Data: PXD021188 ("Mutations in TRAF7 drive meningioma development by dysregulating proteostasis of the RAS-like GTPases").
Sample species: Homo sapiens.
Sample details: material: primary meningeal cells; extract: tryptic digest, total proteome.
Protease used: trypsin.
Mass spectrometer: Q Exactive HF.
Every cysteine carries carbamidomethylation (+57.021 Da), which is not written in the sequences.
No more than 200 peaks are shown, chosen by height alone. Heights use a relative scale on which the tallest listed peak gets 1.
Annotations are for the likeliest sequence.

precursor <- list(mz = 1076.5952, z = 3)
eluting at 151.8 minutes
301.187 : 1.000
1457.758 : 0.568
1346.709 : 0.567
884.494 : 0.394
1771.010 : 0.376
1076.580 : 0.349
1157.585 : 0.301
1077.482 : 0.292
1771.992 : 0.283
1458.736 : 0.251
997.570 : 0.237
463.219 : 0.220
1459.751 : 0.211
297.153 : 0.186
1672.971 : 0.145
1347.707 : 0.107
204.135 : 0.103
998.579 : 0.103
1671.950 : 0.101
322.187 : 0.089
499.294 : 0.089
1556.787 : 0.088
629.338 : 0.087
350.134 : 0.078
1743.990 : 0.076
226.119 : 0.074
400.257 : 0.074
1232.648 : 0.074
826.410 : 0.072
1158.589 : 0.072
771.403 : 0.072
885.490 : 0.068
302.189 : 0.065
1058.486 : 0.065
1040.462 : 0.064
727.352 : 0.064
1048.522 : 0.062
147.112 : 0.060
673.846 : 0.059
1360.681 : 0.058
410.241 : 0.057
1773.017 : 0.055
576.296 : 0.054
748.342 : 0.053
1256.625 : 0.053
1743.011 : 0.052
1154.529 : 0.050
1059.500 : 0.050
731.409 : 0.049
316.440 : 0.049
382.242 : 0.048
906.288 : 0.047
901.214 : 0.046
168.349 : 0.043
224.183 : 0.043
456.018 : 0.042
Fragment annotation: 147.112 = y1 +K, 204.135 = y2 +G, 301.187 = y3 +P, 400.257 = y4 +V, 731.409 = y7 +VTM, 1048.522 = y10 +GME, 1232.648 = y12 +AL, 1360.681 = y13 +Q, 1457.758 = y14 +P, 1556.787 = y15 +V, 629.338 = b5, 771.403 = b7 +AA, 884.494 = b8 +I, 997.570 = b9 +I, 499.294 = b9 2+, 1346.709 = b12 +FSD, 673.846 = b12 2+, 1671.950 = b15 +ILV, 1771.010 = b16 +V, 382.242 = y4-H2O, 1743.011 = a16, 226.119 = internal PQ, 297.153 = internal PQA, 350.134 = internal FSD, 410.241 = internal PQAL, 463.219 = internal IFSD, 302.189 = y3 M+1, 885.490 = b8 M+1, 998.579 = b9 M+1, 1347.707 = b12 M+1
Peptide: RFPLDAAIIFSDILVVPQALGMEVTMVPGK
ID confidence: 99%
Mods: none
Molecular formula: C149H243N35O40S2
Explained intensity: 64%
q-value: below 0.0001
Residues the ladder does not order: R1-D5, F10-D12, I13-V15, A19-L20, G21-E23, V24-M26